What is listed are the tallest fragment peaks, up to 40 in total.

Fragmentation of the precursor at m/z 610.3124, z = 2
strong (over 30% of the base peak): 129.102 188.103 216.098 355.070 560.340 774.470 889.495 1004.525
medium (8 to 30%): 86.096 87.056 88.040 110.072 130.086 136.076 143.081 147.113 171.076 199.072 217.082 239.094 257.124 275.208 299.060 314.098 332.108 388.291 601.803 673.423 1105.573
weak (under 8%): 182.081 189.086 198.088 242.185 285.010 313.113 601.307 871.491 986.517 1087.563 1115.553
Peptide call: NTDDTIGDLKK
Match probability: 0.99
Calculated mass: 1218.6092 Da
Precursor error: +0.9 ppm
Matched intensity: 77%
Bonds covered: 9 of 10
Organism: Homo sapiens
Precursor neutral mass: 1218.610 Da
Residues whose order the peaks leave open: G7-D8
Peak assignments: 86.096 = L/I immonium, 87.056 = a1, 88.040 = D immonium, 129.102 = y1-H2O, 130.086 = y1-NH3, 147.113 = y1, 188.103 = a2, 189.086 = TD-CO internal, 198.088 = b2-H2O, 199.072 = b2-NH3, 216.098 = b2, 217.082 = TD internal, 242.185 = LK internal, 275.208 = y2, 313.113 = b3-H2O, 314.098 = b3-NH3, 332.108 = TDD internal, 388.291 = y3, 560.340 = y5, 601.307 = parent-H2O++, 601.803 = parent-NH3++, 673.423 = y6, 774.470 = y7, 871.491 = y8-H2O, 889.495 = y8, 986.517 = y9-H2O, 1004.525 = y9, 1087.563 = y10-H2O, 1105.573 = y10

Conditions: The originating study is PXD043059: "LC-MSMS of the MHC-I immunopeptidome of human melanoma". Sample from Homo sapiens. The sample: extract: MHC class I immunoprecipitated peptides. Digestion protocol: none (no protease). Source instrument: orbitrap.